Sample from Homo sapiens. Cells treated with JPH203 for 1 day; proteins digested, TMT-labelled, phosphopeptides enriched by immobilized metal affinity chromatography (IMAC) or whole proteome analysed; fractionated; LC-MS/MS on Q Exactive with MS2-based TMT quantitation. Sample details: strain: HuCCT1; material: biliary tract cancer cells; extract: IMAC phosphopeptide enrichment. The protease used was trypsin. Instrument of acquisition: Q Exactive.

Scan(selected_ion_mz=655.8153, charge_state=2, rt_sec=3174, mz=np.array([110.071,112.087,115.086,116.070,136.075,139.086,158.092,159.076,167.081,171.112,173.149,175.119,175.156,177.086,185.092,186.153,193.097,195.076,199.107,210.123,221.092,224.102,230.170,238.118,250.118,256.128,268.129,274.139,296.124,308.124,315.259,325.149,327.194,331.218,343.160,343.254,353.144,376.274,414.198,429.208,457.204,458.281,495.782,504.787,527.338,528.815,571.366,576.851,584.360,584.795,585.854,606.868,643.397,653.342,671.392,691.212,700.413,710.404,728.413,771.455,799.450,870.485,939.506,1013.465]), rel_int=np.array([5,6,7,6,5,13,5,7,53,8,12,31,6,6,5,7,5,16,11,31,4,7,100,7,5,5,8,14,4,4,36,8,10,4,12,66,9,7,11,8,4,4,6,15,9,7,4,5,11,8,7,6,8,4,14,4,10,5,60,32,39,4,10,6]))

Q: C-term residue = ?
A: G, that is, glycine.

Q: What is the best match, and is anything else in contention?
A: (+229.16)-LPSGSGAAS(+79.97)PTG (0.99)

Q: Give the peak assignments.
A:
* 177.086 = y2
* 274.139 = y3
* 343.254 = b1
* 527.338 = b3
* 584.360 = b4
* 671.392 = b5
* 728.413 = b6
* 799.450 = b7
* 870.485 = b8
* 159.076 = y2-18
* 256.128 = y3-18
* 343.160 = y4-98
* 414.198 = y5-98
* 710.404 = b6-18
* 939.506 = b9-98
* 315.259 = a1
* 643.397 = a5
* 700.413 = a6
* 771.455 = a7
* 457.204 = internal PSGSGA
* 230.170 = tag ion

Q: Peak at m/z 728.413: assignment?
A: m/z 728.413 is b6: the first 6 residues (LPSGSG), charge 1+.

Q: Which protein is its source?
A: Neuroblast differentiation-associated protein AHNAK (AHNAK, Q09666), residues 208 to 219.